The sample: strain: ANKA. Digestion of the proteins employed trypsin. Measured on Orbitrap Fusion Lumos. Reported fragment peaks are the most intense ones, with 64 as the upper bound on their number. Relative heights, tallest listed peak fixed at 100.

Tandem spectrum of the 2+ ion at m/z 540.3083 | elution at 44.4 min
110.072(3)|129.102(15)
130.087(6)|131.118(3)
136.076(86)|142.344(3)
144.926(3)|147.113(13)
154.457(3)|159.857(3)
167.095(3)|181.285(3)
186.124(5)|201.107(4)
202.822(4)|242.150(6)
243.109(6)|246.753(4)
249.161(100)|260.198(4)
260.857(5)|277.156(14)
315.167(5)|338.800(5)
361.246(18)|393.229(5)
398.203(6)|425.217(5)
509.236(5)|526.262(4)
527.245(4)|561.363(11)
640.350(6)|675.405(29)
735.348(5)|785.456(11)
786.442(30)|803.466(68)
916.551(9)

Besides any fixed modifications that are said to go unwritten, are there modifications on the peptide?
Modifications to report: none.

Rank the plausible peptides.
YIQNSITIK (confidence 99%)

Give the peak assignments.
y1-H2O 129.102 | y1-NH3 130.087 | Y immonium 136.076 | y1 147.113 | IQ internal 242.150 | QN internal 243.109 | a2 249.161 | y2 260.198 | b2 277.156 | NSI internal 315.167 | y3 361.246 | y7-H2O 2+ 393.229 | y5 561.363 | y6 675.405 | y7-H2O 785.456 | y7-NH3 786.442 | y7 803.466 | y8 916.551

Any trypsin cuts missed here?
None were missed.